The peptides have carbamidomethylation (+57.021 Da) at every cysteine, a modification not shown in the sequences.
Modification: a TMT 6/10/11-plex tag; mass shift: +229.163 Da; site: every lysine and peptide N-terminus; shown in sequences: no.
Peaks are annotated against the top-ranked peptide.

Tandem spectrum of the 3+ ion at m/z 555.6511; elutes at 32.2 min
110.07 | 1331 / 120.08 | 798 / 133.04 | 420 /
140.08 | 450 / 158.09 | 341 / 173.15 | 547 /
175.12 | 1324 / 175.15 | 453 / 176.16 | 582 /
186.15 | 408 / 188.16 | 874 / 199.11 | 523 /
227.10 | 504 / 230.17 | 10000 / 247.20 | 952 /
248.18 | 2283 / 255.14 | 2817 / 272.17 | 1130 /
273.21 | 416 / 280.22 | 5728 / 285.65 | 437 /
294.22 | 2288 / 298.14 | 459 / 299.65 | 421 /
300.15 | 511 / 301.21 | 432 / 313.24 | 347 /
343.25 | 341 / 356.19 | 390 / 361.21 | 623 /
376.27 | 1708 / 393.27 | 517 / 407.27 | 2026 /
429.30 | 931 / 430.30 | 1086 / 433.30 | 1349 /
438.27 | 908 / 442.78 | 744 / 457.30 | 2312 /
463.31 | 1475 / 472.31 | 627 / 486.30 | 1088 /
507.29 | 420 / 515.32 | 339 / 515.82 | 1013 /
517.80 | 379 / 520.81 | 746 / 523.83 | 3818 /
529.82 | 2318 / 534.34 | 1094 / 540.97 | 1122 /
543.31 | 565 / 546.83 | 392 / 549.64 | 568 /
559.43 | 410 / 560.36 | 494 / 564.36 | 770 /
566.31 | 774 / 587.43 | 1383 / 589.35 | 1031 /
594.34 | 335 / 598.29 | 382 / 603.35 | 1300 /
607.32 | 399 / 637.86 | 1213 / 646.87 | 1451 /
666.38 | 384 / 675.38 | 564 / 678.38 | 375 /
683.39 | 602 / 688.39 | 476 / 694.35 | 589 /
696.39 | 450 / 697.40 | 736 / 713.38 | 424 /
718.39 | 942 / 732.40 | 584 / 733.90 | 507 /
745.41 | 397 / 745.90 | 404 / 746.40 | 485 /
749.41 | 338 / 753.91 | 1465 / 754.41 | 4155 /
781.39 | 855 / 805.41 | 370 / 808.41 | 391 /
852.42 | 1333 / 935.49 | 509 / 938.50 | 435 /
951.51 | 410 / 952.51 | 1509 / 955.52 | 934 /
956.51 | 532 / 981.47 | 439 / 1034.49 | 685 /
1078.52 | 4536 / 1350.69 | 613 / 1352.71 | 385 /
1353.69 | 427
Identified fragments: 175.12 is y1, 272.17 is y2, 607.32 is y5, 694.35 is y6, 781.39 is y7, 852.42 is y8, 981.47 is y9, 1078.52 is y10, 587.43 is b1, 294.22 is b1²⁺, 407.27 is b3²⁺, 442.78 is b4²⁺, 486.30 is b5²⁺, 529.82 is b6²⁺, 603.35 is b7²⁺, 646.87 is b8²⁺, 697.40 is b9²⁺, 158.09 is y1-NH3, 255.14 is y2-NH3, 356.19 is y3-NH3, 520.81 is b6-H2O²⁺, 594.34 is b7-H2O²⁺, 637.86 is b8-H2O²⁺, 688.39 is b9-H2O²⁺, 559.43 is a1, 549.64 is precursor-H2O³⁺, 298.14 is internal PEA, 120.08 is immonium F, 230.17 is intact tag
What it could be:
- KPEASSFSTPR (very high, 99%)
Mods: only the fixed ones
Precursor error: +0.9 ppm
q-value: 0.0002
Organism: Mus musculus
Order not fixed by the main ion series: none

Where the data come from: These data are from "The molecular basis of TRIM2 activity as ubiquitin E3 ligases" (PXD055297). Organisms in this study: Homo sapiens and Mus musculus. The study identifies ubiquitination substrates of the E3 ligase TRIM2 with ubiquitin-specific proximity labelling and TMT proteomics in transfected HEK293-T cells, maps TMEM106B ubiquitination sites and interactors, and profiles the full proteome of wild type versus TRIM2/TRIM3 double knockout mouse stem cell-derived neurons. Experimental condition: method: TMT isobaric labelling, high pH reversed-phase fractionation, nanoLC-MS/MS DDA; fraction: fraction 3. The protein sample was treated with trypsin for digestion. Fragmentation mode: HCD.